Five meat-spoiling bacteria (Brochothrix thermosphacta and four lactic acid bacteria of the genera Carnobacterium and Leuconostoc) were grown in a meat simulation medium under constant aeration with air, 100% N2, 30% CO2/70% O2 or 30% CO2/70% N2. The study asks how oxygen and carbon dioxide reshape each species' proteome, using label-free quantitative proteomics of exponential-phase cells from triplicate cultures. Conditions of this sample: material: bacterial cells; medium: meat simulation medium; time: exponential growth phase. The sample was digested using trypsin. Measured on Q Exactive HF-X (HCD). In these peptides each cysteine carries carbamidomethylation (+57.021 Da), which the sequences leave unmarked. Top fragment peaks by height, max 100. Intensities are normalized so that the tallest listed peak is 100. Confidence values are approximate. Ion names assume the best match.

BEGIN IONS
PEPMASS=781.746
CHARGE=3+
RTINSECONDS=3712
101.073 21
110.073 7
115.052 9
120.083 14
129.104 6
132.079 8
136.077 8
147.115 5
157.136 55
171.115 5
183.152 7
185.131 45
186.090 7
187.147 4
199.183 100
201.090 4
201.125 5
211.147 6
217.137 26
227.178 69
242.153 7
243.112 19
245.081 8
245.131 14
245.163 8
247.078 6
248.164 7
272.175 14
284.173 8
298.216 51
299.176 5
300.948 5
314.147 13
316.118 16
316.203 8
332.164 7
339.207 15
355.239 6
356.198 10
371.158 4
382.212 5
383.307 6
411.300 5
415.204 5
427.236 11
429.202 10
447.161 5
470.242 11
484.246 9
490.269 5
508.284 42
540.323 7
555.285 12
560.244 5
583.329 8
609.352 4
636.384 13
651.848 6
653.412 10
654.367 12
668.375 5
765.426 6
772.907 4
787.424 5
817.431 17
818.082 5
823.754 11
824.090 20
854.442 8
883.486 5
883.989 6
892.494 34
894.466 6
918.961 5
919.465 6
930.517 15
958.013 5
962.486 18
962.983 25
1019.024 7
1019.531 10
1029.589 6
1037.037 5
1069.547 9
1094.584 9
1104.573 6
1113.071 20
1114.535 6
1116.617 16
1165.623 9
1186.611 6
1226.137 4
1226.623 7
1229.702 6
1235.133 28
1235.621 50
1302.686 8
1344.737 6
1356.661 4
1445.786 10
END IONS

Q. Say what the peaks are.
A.
- y1, 147.115
- y2, 284.173
- y4, 470.242
- y5, 583.329
- y6, 654.367
- y7, 817.431
- y8, 930.517
- y9, 1029.589
- y10, 1116.617
- y11, 1229.702
- y12, 1344.737
- y13, 1445.786
- y14++, 787.424
- y16++, 892.494
- y17++, 958.013
- b2, 185.131
- b4, 429.202
- b5, 560.244
- b10, 1114.535
- y1-H2O, 129.104
- y16-H2O++, 883.486
- y16-NH3++, 883.989
- a2, 157.136
- internal ALG, 242.153
- internal AED, 316.118
- internal PLQ, 339.207
- internal AEDM, 447.161
- internal PLQTD, 555.285
- internal PLQTDI, 668.375
- imm Q, 101.073
- imm H, 110.073
- imm Y, 136.077

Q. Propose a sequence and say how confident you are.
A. IAEDMPLQTDISVLYALGEHK (confident, 99%)
Further peaks fit a co-eluting peptide: LIAIGGQPFSTLSEYLEHASIEEKPYTK [z=4] - b2 227.178, y2 248.164, b3 298.216, b4 411.300, y4 508.284, y5 636.384, y6 765.426, y7 894.466, y9 1094.584, y10 1165.623, y11 1302.686